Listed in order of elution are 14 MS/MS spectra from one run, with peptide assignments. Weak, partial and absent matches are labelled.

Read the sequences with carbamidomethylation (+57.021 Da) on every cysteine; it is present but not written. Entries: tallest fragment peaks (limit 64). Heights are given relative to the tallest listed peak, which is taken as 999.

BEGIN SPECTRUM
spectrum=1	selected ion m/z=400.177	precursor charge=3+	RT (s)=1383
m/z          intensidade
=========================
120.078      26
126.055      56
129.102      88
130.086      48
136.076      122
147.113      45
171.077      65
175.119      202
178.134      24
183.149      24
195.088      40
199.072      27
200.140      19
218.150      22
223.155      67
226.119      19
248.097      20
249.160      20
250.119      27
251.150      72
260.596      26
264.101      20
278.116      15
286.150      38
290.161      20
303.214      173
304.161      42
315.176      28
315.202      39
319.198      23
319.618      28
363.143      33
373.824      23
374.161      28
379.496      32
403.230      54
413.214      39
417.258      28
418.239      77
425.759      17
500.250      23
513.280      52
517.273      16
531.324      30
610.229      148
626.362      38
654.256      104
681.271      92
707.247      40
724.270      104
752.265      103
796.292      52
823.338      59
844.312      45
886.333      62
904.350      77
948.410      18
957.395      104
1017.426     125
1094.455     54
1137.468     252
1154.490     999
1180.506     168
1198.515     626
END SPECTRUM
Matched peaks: 175.12 [y1], 304.16 [y2], 403.23 [y3], 517.27 [y4], 251.15 [b2], 796.29 [b6], 286.15 [y2-H2O], 500.25 [y4-NH3], 223.16 [a2], 1198.52 [p], 136.08 [Y immonium]
Potential peptides: {"HLTYENVER and a calcium ion in place of two protons (+37.947 Da), position not fixed by the fragments": "toss-up, 40%"}
Neutral mass: 1197.509 Da

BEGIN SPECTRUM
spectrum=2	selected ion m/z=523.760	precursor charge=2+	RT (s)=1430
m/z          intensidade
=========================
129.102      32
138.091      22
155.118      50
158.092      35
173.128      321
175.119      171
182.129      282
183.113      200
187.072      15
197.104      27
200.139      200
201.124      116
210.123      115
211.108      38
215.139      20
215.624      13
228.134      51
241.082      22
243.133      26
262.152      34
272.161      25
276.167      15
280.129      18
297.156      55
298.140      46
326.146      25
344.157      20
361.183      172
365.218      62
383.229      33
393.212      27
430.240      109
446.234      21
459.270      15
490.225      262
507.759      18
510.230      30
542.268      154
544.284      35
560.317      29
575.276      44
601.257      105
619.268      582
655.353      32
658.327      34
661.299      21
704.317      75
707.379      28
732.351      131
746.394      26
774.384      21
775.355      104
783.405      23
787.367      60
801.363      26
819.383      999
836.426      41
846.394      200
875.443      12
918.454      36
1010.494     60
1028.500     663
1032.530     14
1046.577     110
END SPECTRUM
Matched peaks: 175.12 [y1], 361.18 [y3], 490.23 [y4], 619.27 [y5], 732.35 [y6], 819.38 [y7], 918.45 [y8], 228.13 [b2], 158.09 [y1-NH3], 344.16 [y3-NH3], 601.26 [y5-H2O], 210.12 [b2-H2O], 211.11 [b2-NH3], 297.16 [b3-H2O], 298.14 [b3-NH3], 200.14 [a2], 173.13 [int(SI-CO)], 183.11 [int(SI-H2O)], 187.07 [int(EG)], 201.12 [int(SI)], 215.14 [int(IE-CO)], 243.13 [int(IE)]
Potential peptides: {"QVSIEEGER": "very likely, 90%"}
Theoretical neutral mass: 1045.5040 Da | Matched intensity: 58% | Neutral mass: 1045.505 Da

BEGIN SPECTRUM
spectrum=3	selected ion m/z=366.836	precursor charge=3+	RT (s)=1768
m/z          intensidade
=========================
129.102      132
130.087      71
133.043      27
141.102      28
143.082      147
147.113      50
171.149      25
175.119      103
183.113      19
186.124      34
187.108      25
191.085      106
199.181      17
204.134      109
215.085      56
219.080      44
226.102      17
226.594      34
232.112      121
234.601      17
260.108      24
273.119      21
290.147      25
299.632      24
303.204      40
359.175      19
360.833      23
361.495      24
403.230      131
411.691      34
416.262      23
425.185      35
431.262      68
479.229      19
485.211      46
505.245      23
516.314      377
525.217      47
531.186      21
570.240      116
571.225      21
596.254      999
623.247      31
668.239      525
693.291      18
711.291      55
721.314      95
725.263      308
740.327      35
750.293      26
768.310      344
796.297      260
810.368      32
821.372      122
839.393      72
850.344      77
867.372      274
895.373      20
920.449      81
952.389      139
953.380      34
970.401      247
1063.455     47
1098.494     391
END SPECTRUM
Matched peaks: 147.11 [y1], 204.13 [y2], 303.20 [y3], 431.26 [y5], 740.33 [y8], 839.39 [y9], 260.11 [b2], 359.18 [b3], 668.24 [b6], 725.26 [b7], 796.30 [b8], 895.37 [b9], 952.39 [b10], 129.10 [y1-H2O], 130.09 [y1-NH3], 186.12 [y2-H2O], 187.11 [y2-NH3], 623.25 [y7-H2O], 411.69 [y9-NH3 2+], 920.45 [y10-H2O], 133.04 [a1], 232.11 [a2], 867.37 [a9], 360.83 [p-H2O 3+], 1098.49 [p]
Potential peptides: {"CVVVGDGAVGK, carrying a calcium ion in place of two protons (+37.947 Da) at an undetermined site": "very likely, 90%"}
Neutral mass: 1097.486 Da

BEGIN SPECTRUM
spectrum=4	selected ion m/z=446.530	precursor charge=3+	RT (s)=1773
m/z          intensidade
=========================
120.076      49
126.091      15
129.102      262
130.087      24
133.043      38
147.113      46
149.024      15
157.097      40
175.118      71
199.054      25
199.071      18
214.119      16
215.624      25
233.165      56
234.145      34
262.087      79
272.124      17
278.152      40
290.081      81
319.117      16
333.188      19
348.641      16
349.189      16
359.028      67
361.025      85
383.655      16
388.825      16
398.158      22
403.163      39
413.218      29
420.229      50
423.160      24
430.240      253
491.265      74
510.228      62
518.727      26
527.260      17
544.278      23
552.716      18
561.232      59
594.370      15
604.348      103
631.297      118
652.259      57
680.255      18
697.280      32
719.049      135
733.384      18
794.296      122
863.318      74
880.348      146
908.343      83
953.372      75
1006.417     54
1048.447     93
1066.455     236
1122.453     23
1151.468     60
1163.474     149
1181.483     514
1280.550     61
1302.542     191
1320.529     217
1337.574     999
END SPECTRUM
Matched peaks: 175.12 [y1], 333.19 [y3], 430.24 [y4], 215.62 [y4 2+], 544.28 [y5], 953.37 [y8], 1066.46 [y9], 1181.48 [y10], 1280.55 [y11], 157.10 [b2], 272.12 [b3], 680.26 [b6], 794.30 [b7], 908.34 [b8], 1163.47 [b11], 413.22 [y4-NH3], 527.26 [y5-NH3], 1048.45 [y9-H2O], 129.10 [a2], 652.26 [a6], 880.35 [a8], 1337.57 [p]
Potential peptides: {"GVDLQENNPASR with a calcium ion in place of two protons (+37.947 Da) (unlocalised)": "very likely, 90%"}
From protein: Ras-related protein Rab-5C (RAB5C, P51148) | Organism: Homo sapiens | Neutral mass: 1336.568 Da

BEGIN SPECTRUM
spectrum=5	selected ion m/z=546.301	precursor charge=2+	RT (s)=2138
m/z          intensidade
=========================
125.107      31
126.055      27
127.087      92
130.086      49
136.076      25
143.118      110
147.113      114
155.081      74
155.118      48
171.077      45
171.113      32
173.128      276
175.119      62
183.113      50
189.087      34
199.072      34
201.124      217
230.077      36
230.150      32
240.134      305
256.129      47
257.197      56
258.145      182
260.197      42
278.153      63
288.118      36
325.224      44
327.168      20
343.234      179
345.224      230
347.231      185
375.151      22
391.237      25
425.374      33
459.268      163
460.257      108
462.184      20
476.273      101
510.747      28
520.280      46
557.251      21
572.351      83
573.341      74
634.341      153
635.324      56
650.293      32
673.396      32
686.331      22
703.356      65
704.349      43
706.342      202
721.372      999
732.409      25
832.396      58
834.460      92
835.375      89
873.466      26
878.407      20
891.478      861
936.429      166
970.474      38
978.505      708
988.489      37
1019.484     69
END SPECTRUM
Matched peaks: 147.11 [y1], 260.20 [y2], 347.23 [y3], 476.27 [y4], 634.34 [y6], 721.37 [y7], 834.46 [y8], 891.48 [y9], 978.51 [y10], 201.12 [b2], 258.15 [b3], 832.40 [b9], 130.09 [y1-NH3], 703.36 [y7-H2O], 704.35 [y7-NH3], 873.47 [y9-H2O], 183.11 [b2-H2O], 240.13 [b3-H2O], 173.13 [a2], 230.15 [a3], 143.12 [int(GI-CO)], 171.11 [int(GI)], 288.12 [int(SAE)], 375.15 [int(SSAE)]
Potential peptides: {"LSGISSAESLK": "near certain, 99%"}
Theoretical neutral mass: 1090.5870 Da | Matched intensity: 65% | From protein: Ovalbumin (SERPINB14, P01012) | Organism: Gallus gallus | Neutral mass: 1090.587 Da | Specificity: one end was not made by the enzyme

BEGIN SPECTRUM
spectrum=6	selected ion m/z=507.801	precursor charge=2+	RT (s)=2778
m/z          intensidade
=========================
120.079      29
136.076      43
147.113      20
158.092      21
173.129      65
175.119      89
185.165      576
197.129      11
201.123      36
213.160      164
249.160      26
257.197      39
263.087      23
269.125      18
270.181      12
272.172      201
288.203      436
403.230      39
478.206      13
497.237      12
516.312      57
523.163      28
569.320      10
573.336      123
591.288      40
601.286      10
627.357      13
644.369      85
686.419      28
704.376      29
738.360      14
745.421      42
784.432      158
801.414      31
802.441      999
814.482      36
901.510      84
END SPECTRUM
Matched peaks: 175.12 [y1], 288.20 [y2], 403.23 [y3], 516.31 [y4], 644.37 [y5], 745.42 [y6], 802.44 [y7], 901.51 [y8], 213.16 [b2], 270.18 [b3], 158.09 [y1-NH3], 784.43 [y7-H2O], 185.17 [a2]
Potential peptides: {"LVGTQIDLR": "near certain, 99%"}
Theoretical neutral mass: 1013.5869 Da | Matched intensity: 75% | Neutral mass: 1013.587 Da | Specificity: one end was not made by the enzyme

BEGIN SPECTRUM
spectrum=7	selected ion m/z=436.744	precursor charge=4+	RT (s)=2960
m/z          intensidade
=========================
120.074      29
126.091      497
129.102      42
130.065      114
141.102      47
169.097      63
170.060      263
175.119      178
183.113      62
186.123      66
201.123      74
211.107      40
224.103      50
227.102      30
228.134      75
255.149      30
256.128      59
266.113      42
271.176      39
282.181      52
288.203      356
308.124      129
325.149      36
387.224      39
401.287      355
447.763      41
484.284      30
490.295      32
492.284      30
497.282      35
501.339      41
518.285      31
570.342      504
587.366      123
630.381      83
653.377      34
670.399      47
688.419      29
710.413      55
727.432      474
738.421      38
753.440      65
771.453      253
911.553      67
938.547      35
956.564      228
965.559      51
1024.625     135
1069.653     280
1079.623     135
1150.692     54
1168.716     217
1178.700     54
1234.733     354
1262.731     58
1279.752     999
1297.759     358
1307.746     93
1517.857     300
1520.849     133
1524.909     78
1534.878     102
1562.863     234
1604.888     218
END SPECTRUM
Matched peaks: none
Potential peptides: none found
Neutral mass: 1742.947 Da

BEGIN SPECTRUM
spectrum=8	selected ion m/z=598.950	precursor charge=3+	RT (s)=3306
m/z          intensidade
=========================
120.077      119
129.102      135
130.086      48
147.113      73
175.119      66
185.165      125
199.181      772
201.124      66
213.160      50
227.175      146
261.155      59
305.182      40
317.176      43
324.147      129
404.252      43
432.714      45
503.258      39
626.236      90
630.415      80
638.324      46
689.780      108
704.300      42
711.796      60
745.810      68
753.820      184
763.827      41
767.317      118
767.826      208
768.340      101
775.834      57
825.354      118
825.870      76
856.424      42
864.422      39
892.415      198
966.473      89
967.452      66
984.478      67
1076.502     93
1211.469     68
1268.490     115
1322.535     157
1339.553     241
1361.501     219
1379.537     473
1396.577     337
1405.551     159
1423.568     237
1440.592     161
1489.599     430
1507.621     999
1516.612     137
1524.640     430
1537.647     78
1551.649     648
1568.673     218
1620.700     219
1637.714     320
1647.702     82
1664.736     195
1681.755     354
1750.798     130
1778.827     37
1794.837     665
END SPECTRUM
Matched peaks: 147.11 [y1], 261.16 [y2], 503.26 [y4], 1339.55 [y11], 1440.59 [y12], 1568.67 [y13], 1681.76 [y14], 227.18 [b2], 1076.50 [b9], 129.10 [y1-H2O], 130.09 [y1-NH3], 1322.54 [y11-NH3], 1423.57 [y12-NH3], 711.80 [y12-H2O 2+], 1551.65 [y13-NH3], 775.83 [y13-H2O 2+], 1664.74 [y14-NH3], 199.18 [a2], 1794.84 [p]
Potential peptides: {"IIQTPGLWESENQNK with a calcium ion in place of two protons (+37.947 Da) (unlocalised)": "very likely, 90%"}
Neutral mass: 1793.828 Da

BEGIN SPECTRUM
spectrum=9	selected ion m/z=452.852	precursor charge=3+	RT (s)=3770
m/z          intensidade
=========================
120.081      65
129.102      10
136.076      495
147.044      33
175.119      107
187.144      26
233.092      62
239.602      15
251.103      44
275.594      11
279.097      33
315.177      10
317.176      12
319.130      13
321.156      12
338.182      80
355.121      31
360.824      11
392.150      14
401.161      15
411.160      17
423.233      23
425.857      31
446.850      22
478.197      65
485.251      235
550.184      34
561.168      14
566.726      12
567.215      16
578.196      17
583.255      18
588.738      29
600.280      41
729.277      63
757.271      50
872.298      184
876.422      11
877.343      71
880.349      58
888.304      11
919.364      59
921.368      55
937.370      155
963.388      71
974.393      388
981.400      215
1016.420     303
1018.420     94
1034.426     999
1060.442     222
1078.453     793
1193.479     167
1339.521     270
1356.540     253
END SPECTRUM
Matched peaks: 175.12 [y1], 338.18 [y2], 485.25 [y3], 600.28 [y4], 880.35 [y6], 981.40 [y7], 1078.45 [y8], 1193.48 [y9], 279.10 [b2], 757.27 [b6], 872.30 [b7], 321.16 [y2-NH3], 583.26 [y4-NH3], 963.39 [y7-H2O], 1060.44 [y8-H2O], 251.10 [a2], 729.28 [a6], 446.85 [p-H2O 3+], 1356.54 [p], 120.08 [F immonium], 136.08 [Y immonium]
Potential peptides: {"YDPTIEDFYR + a calcium ion in place of two protons (+37.947 Da) (site open)": "very likely, 90%"}
Neutral mass: 1355.534 Da

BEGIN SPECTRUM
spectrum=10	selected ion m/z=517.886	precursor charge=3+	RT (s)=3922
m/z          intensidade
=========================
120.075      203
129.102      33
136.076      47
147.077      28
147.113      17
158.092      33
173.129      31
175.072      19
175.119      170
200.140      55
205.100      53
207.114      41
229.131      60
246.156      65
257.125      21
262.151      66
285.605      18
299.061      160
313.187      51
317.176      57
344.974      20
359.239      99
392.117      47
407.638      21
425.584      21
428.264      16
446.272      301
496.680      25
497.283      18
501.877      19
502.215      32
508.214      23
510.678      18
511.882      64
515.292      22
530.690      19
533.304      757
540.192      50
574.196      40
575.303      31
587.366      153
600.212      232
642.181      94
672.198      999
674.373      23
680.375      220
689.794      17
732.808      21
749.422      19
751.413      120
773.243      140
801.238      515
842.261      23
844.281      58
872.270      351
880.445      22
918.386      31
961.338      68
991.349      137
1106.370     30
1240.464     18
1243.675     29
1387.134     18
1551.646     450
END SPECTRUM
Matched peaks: 175.12 [y1], 246.16 [y2], 359.24 [y3], 446.27 [y4], 533.30 [y5], 680.38 [y6], 751.41 [y7], 880.45 [y8], 732.81 [y13 2+], 175.07 [b2], 672.20 [b6], 801.24 [b7], 872.27 [b8], 1106.37 [b10], 158.09 [y1-NH3], 229.13 [y2-NH3], 428.26 [y4-H2O], 515.29 [y5-H2O], 508.21 [y9-H2O 2+], 147.08 [a2], 773.24 [a7], 844.28 [a8], 511.88 [p-H2O 3+], 1551.65 [p]
Potential peptides: {"SSMNVDEAFSSLAR + a calcium ion in place of two protons (+37.947 Da) (site open)": "very likely, 90%"}
From protein: Ras-related protein Rab-13 (RAB13, P51153) | Organism: Homo sapiens | Neutral mass: 1550.636 Da

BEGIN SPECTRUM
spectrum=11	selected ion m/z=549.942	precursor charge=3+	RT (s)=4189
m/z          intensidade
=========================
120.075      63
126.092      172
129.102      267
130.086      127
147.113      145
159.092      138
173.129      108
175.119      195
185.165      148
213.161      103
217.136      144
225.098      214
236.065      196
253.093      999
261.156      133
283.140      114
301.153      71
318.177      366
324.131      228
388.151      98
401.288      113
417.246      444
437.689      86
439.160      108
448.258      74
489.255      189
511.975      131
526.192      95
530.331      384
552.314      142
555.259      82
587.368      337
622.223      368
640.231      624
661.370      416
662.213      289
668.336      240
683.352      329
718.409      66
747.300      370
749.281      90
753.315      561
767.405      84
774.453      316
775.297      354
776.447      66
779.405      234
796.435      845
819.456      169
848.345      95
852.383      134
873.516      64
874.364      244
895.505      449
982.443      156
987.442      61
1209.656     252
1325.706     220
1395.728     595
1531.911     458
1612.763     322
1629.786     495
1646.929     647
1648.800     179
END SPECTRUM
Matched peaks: none
Potential peptides: not identified
Neutral mass: 1646.804 Da

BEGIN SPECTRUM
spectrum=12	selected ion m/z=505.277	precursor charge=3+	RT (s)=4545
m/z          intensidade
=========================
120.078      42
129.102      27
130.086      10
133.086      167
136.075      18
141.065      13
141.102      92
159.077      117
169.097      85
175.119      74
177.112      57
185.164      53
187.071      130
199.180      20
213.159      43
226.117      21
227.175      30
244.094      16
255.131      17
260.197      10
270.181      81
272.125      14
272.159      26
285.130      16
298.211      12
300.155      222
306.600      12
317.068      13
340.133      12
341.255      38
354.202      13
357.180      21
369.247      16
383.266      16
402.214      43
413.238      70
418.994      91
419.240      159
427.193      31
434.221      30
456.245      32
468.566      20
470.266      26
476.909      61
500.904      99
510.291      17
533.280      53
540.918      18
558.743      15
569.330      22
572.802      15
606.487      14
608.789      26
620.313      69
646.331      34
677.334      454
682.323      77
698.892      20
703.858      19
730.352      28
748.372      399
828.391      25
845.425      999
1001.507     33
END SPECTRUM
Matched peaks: 175.12 [y1], 419.24 [y3], 533.28 [y4], 620.31 [y5], 677.33 [y6], 748.37 [y7], 845.43 [y8], 1001.51 [y10], 187.07 [b2], 300.16 [b3], 413.24 [b4], 569.33 [b6], 402.21 [y3-NH3], 828.39 [y8-NH3], 159.08 [a2], 272.16 [a3], 141.10 [int(PA-CO)], 169.10 [int(PA)], 185.16 [int(LV-CO)], 199.18 [int(LL-CO)], 213.16 [int(LV)], 226.12 [int(PAG)], 227.18 [int(LL)], 270.18 [int(LVG)], 298.21 [int(ALL)], 369.25 [int(LVGV)], 383.27 [int(LLVG)], 427.19 [int(PAGSN)], 120.08 [F immonium]
Potential peptides: {"DALLVGVPAGSNPFR with an M+1 precursor": "near certain, 99%"}
Theoretical neutral mass: 1511.8096 Da | Matched intensity: 75% | From protein: Guanine nucleotide-binding protein G(I)/G(S)/G(O) subunit gamma-10 (GNG10, P50151) | Organism: Homo sapiens | Neutral mass: 1512.809 Da (M+1 peak)

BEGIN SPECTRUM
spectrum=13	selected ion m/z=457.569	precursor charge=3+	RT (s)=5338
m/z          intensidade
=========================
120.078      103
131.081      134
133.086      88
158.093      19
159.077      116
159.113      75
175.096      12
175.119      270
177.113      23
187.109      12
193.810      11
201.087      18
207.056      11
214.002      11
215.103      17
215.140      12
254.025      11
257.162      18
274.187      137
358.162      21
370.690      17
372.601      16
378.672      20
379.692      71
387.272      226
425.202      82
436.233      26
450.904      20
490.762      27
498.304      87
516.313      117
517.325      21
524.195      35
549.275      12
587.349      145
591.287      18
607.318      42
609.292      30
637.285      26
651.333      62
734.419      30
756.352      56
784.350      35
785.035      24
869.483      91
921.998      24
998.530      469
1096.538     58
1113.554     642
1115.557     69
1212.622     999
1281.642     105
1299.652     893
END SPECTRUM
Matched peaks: 175.12 [y1], 274.19 [y2], 387.27 [y3], 516.31 [y4], 587.35 [y5], 734.42 [y6], 998.53 [y8], 1113.55 [y9], 1212.62 [y10], 1299.65 [y11], 159.08 [b2], 524.20 [b5], 637.29 [b6], 784.35 [b7], 158.09 [y1-NH3], 257.16 [y2-NH3], 498.30 [y4-H2O], 490.76 [y8-H2O 2+], 1096.54 [y9-NH3], 1281.64 [y11-H2O], 131.08 [a2], 756.35 [a7], 159.11 [int(SV-CO)], 187.11 [int(SV)], 201.09 [int(AE)], 215.10 [int(VD)]
Potential peptides: {"ASVDELFAEIVR + a sodium ion in place of a proton (+21.982 Da) (site open)": "very likely, 90%"}
From protein: Ras-related protein Rap-2b (RAP2B, P61225) | Organism: Homo sapiens | Neutral mass: 1369.685 Da

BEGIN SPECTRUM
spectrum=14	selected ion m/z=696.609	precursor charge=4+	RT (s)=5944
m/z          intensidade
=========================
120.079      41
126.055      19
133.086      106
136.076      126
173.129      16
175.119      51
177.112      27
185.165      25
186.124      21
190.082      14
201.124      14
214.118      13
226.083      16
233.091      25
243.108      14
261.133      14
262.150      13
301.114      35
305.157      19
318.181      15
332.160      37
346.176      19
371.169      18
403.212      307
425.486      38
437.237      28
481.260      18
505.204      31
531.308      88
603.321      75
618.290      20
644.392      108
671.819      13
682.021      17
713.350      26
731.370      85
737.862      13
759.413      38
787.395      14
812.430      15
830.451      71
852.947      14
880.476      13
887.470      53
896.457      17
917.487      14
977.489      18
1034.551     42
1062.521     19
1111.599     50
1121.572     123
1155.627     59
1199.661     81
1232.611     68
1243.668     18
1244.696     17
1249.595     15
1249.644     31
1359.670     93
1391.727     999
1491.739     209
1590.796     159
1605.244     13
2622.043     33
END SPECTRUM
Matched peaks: 175.12 [y1], 403.21 [y3], 531.31 [y4], 644.39 [y5], 759.41 [y6], 887.47 [y7], 1034.55 [y8], 1121.57 [y9], 1249.64 [y10], 1491.74 [y12], 1590.80 [y13], 977.49 [y16 2+], 301.11 [b3], 505.20 [b5], 618.29 [b6], 731.37 [b7], 830.45 [b8], 1232.61 [y10-NH3], 1359.67 [y11-H2O], 737.86 [y12-NH3 2+], 787.40 [y13-NH3 2+], 713.35 [b7-H2O], 812.43 [b8-H2O], 1062.52 [b10-H2O], 173.13 [int(SL-CO)], 186.12 [int(VN-CO)], 201.12 [int(SL)], 214.12 [int(VN)], 243.11 [int(NQ)], 318.18 [int(GFI)], 371.17 [int(NQQ)], 120.08 [F immonium], 136.08 [Y immonium]
Potential peptides: {"N(deam)GQGFILVYSLVNQQSFQDIKPMR": "very likely, 95%"}
Theoretical neutral mass: 2782.4112 Da | Matched intensity: 52% | Neutral mass: 2782.407 Da

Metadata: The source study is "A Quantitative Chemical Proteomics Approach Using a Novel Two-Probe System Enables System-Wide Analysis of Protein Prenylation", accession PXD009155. Species in the dataset: Homo sapiens and Mus musculus. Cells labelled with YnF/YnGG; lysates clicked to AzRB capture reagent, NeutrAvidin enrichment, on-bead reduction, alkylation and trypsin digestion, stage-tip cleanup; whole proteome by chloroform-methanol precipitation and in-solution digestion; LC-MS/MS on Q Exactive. The protease here was trypsin. The instrument used was Q Exactive.